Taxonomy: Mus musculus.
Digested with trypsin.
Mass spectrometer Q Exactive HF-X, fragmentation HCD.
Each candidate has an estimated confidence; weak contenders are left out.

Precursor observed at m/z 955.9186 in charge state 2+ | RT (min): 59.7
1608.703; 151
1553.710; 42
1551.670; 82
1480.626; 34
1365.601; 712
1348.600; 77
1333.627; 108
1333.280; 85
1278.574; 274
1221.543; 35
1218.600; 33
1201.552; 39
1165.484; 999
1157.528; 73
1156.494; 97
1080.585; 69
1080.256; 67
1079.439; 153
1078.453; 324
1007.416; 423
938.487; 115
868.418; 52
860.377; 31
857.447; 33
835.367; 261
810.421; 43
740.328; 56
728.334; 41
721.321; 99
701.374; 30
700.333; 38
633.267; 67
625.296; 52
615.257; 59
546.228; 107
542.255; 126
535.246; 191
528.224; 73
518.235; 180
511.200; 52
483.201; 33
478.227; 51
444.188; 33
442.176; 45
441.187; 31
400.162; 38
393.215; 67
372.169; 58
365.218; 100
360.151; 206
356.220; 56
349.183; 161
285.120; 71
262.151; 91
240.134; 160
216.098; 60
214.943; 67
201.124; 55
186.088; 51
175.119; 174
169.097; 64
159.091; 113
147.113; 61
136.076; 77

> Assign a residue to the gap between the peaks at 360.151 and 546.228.
The spacing comes out at 186.077. That corresponds to tryptophan (W), residue mass 186.079.

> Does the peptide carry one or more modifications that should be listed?
Modifications to report: none.

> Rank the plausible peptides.
SSQGWSISAGDNWGESSR
Assignment confidence: 99%
Other contenders: -

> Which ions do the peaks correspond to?
imm(W) = 159.09 | y1 = 175.12 | int. QG = 186.09 | int. SI = 201.12 | int. SQ = 216.10 | y2 = 262.15 | b3-H2O = 285.12 | y3 = 349.18 | b4 = 360.15 | y4 = 478.23 | a5 = 518.24 | b5-H2O = 528.22 | y5 = 535.25 | b5 = 546.23 | b6-H2O = 615.26 | b6 = 633.27 | y6 = 721.32 | b7-H2O = 728.33 | y7 = 835.37 | y16-NH3++ = 860.38 | y9 = 1007.42 | y10 = 1078.45 | y11 = 1165.48 | y12 = 1278.57 | y13 = 1365.60 | y14 = 1551.67 | y15 = 1608.70